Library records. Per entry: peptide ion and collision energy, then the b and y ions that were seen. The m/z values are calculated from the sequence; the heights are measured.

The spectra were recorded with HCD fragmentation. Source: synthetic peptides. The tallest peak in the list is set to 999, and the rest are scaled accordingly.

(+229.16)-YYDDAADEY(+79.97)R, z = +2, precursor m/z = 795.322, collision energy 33
175.119	220	y(1)
393.234	320	b(1)
418.149	509	y(2)
547.191	529	y(3)
556.297	90	b(2)
662.218	60	y(4)
671.324	420	b(3)
733.255	70	y(5)
786.351	999	b(4)
804.292	569	y(6)
857.388	130	b(5)
919.319	310	y(7)
928.425	140	b(6)
1034.346	70	y(8)
1043.452	440	b(7)
1172.495	220	b(8)
1197.410	150	y(9)
1415.524	80	b(9)

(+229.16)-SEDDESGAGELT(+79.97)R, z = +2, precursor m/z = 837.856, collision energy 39
175.119	999	y(1)
317.202	260	b(1)
446.245	300	b(2)
561.272	669	b(3)
676.299	849	b(4)
805.341	430	b(5)
892.373	180	b(6)
949.395	300	b(7)
1020.432	340	b(8)
1077.453	270	b(9)
1206.496	500	b(10)

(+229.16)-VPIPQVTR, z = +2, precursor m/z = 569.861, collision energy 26
175.119	80	y(1)
329.239	789	b(1)
539.375	110	b(3)
600.346	60	y(5)
764.487	40	b(5)
810.483	999	y(7)
863.555	30	b(6)
964.603	40	b(7)

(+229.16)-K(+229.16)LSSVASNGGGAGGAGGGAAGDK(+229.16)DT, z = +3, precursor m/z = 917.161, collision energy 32
294.218	10	b(1)(2+)
350.760	50	b(2)(2+)
394.276	70	b(3)(2+)
418.222	20	y(6)(2+)
437.792	150	b(4)(2+)
453.740	30	y(7)(2+)
487.326	310	b(5)(2+)
510.762	20	y(9)(2+)
522.845	440	b(6)(2+)
539.272	80	y(10)(2+)
566.361	330	b(7)(2+)
574.791	50	y(11)(2+)
587.428	130	b(1)
592.350	549	y(3)
603.302	50	y(12)(2+)
623.382	420	b(8)(2+)
631.812	130	y(13)(2+)
651.893	350	b(9)(2+)
667.331	30	y(14)(2+)
680.403	430	b(10)(2+)
695.842	70	y(15)(2+)
700.512	60	b(2)
707.377	120	y(4)
708.914	919	b(11)(2+)
724.352	30	y(16)(2+)
744.433	999	b(12)(2+)
752.863	50	y(17)(2+)
764.399	759	y(5)
772.943	609	b(13)(2+)
787.544	40	b(3)
801.454	849	b(14)(2+)
809.885	30	y(18)(2+)
835.436	639	y(6)
836.973	719	b(15)(2+)
853.401	20	y(19)(2+)
865.484	320	b(16)(2+)
874.576	90	b(4)
893.994	200	b(17)(2+)
906.473	240	y(7)
922.505	240	b(18)(2+)
958.023	220	b(19)(2+)
963.494	280	y(8)
973.645	210	b(5)
993.542	130	b(20)(2+)
1020.516	330	y(9)
1022.053	20	b(21)(2+)
1044.682	200	b(6)
1077.537	779	y(10)
1079.566	140	b(22)(2+)
1131.714	130	b(7)
1148.574	210	y(11)
1205.596	220	y(12)
1245.757	140	b(8)
1262.617	390	y(13)
1302.778	60	b(9)
1333.655	80	y(14)
1359.800	60	b(10)
1390.676	50	y(15)
1416.821	50	b(11)
1447.698	40	y(16)
1487.858	70	b(12)
1504.719	40	y(17)
1544.880	30	b(13)
1618.762	20	y(18)

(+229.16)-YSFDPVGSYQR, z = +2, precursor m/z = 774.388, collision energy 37
175.119	100	y(1)
303.178	20	y(2)
393.234	110	b(1)
466.241	20	y(3)
480.266	90	b(2)
553.273	10	y(4)
610.294	40	y(5)
627.334	60	b(3)
709.363	10	y(6)
742.361	589	b(4)
806.416	999	y(7)
839.414	40	b(5)
921.442	20	y(8)
938.482	40	b(6)
995.504	30	b(7)
1068.511	10	y(9)
1082.536	20	b(8)
1155.543	50	y(10)
1373.657	20	b(10)

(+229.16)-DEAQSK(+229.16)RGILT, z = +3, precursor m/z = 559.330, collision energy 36
120.066	152	y(1)
233.150	239	y(2)
345.197	652	b(1)
458.811	65	y(6)(2+)
474.240	804	b(2)
502.327	109	y(7)(2+)
545.277	500	b(3)
566.356	87	y(8)(2+)
601.875	652	y(9)(2+)
637.367	43	b(7)(2+)
666.396	999	y(10)(2+)
673.335	239	b(4)
722.420	87	b(9)(2+)
778.962	22	b(10)(2+)
1003.646	43	y(7)

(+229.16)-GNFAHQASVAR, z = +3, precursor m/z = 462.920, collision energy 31
175.119	150	y(1)
246.156	60	y(2)
287.192	10	b(1)
345.224	40	y(3)
378.703	410	b(5)(2+)
384.709	340	y(7)(2+)
401.235	180	b(2)
420.228	30	y(8)(2+)
432.257	270	y(4)
442.732	440	b(6)(2+)
478.251	130	b(7)(2+)
503.294	799	y(5)
521.767	60	b(8)(2+)
548.303	460	b(3)
571.301	10	b(9)(2+)
606.820	30	b(10)(2+)
619.340	999	b(4)
631.352	739	y(6)
756.399	120	b(5)
768.411	160	y(7)
839.448	10	y(8)

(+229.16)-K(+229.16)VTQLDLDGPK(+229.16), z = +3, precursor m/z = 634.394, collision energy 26
237.168	20	y(2)(2+)
265.679	10	y(3)(2+)
294.218	20	b(1)(2+)
343.752	40	b(2)(2+)
376.276	40	y(1)
394.276	60	b(3)(2+)
458.305	170	b(4)(2+)
473.328	110	y(2)
514.847	210	b(5)(2+)
530.350	609	y(3)
572.361	779	b(6)(2+)
587.428	10	b(1)
628.903	270	b(7)(2+)
645.377	200	y(4)
686.416	999	b(8)(2+)
714.927	170	b(9)(2+)
758.461	210	y(5)
915.603	20	b(4)
986.572	50	y(7)
1028.687	20	b(5)
1114.631	10	y(8)
1143.714	20	b(6)
1215.678	20	y(9)
1371.825	20	b(8)

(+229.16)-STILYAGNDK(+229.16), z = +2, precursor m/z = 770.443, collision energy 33
317.202	320	b(1)
376.276	999	y(1)
418.250	490	b(2)
491.303	130	y(2)
531.334	689	b(3)
605.346	90	y(3)
644.418	809	b(4)
662.367	430	y(4)
733.404	589	y(5)
807.481	450	b(5)
878.518	270	b(6)
896.468	579	y(6)
935.540	60	b(7)
1009.552	400	y(7)
1049.583	50	b(8)
1122.636	130	y(8)
1164.610	310	b(9)
1223.683	140	y(9)